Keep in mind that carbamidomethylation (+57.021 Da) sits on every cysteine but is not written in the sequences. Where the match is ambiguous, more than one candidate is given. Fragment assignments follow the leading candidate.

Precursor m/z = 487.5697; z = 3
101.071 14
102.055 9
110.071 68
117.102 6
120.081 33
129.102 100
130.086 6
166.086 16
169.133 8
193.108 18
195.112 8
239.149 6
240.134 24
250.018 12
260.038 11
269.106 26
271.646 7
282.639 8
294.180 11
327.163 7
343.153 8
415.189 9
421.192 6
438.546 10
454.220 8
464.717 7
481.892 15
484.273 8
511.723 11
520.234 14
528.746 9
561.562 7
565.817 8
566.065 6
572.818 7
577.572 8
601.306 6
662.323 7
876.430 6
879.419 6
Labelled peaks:
166.086,y1
294.180,y2
879.419,y7
662.323,y11^2+
269.106,b2
454.220,b4
327.163,b6^2+
520.234,b9^2+
282.639,b5-H2O^2+
511.723,b9-NH3^2+
481.892,precursor-NH3^3+
101.071,Q immonium
102.055,E immonium
110.071,H immonium
120.081,F immonium
First choice: HMGKQAEEQQKF (prob. 99%)
Modified residues: none; Chemical formula: C62H97N19O20S; Share of listed intensity explained: 45%; Protein: Tyrosine-protein phosphatase non-receptor type 23 (PTPN23, Q9H3S7); Protein's organism: Homo sapiens; Precursor neutral mass: 1459.687 Da; Order taken from the database: G3-K4, E7-Q9

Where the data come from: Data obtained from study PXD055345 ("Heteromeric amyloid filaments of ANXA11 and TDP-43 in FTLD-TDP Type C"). The specimen is from Homo sapiens. The sample: material: prefrontal cortex, sarkosyl-insoluble filament extract; clinical group: FTLD-TDP type C; extract: sarkosyl-insoluble, chymotrypsin digest; fraction: 1. Proteolysis: chymotrypsin. These are HCD spectra acquired on Q Exactive Plus.